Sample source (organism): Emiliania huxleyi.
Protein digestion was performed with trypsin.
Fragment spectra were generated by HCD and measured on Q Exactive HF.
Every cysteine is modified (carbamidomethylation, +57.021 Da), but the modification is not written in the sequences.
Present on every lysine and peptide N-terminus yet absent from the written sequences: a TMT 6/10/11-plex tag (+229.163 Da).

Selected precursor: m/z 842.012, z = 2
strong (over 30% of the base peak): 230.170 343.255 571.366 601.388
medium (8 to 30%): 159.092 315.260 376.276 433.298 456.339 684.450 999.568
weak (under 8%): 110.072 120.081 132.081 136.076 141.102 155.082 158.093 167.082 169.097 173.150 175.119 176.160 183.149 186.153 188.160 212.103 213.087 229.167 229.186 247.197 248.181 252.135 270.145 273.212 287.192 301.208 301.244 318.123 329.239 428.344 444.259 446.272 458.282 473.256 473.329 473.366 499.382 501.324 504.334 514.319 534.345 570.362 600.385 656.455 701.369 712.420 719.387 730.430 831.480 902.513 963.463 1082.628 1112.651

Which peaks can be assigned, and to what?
{"141.102": "internal PA-CO", "169.097": "internal PA", "230.170": "tag ion", "252.135": "internal PAT-H2O", "270.145": "internal PAT", "315.260": "a1", "343.255": "b1", "376.276": "y1", "428.344": "a2", "433.298": "y2", "456.339": "b2", "504.334": "y3", "571.366": "b3", "601.388": "y4", "656.455": "a4", "684.450": "b4", "712.420": "y5-H2O", "730.430": "y5", "831.480": "y6", "902.513": "y7", "999.568": "y8", "1082.628": "b8", "1112.651": "y9"}

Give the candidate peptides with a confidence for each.
LIDLPATEPAGK [99%]

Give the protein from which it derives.
Uncharacterized protein (EMIHUDRAFT_444719, R1CC10), residues 229 to 240.

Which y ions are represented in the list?
y1, y2, y3, y4, y5, y6, y7, y8 and y9.